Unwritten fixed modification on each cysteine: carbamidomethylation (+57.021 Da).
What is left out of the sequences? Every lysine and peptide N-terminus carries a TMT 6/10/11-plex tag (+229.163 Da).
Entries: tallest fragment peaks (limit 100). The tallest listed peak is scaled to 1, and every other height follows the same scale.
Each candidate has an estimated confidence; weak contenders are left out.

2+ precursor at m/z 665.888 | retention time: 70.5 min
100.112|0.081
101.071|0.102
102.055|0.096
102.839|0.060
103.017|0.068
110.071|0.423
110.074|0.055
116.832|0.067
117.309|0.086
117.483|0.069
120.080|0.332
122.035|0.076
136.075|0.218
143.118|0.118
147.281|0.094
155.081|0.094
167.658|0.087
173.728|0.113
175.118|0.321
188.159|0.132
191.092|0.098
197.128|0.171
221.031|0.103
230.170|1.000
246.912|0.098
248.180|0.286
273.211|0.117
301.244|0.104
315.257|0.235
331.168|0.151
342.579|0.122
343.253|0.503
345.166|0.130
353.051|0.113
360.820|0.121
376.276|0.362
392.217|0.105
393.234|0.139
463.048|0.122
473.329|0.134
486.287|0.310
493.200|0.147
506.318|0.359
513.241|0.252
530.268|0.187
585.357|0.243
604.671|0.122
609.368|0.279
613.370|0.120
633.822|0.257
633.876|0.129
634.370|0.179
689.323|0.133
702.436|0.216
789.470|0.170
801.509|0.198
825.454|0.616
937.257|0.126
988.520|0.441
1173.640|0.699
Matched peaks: y1 +R = 175.118; y5 = 530.268; y8 +PVV = 825.454; y9 +Y = 988.520; b1 +L = 343.253; b2 +Y = 506.318; b4 +PV = 702.436; b5 +V = 801.509; y5-NH3 = 513.241; b3-H2O = 585.357; a1 = 315.257; immonium Y = 136.075; cleaved tag = 230.170
Peptide candidates: {"LYPVVPGNSR": 0.98}
Mods: only the fixed ones
Molecular formula: C58[13C]4H100N15[15N]O16
Protein match: Cytochrome P450 family 27 subfamily B member 1 (CYP27B1, A0ABI7XA42)
Residues: 396-405
Organism: Felis catus
Order taken from the database: P3-V4, P6-S9

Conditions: Species sampled: Felis catus. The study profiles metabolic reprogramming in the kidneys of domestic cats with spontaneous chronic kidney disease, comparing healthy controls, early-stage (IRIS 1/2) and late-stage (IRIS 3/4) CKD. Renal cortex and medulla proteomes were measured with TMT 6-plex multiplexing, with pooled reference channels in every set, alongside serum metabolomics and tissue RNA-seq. Sample conditions: material: kidney cortex. The peptides come from proteins digested with trypsin. Acquired on Orbitrap Fusion Lumos.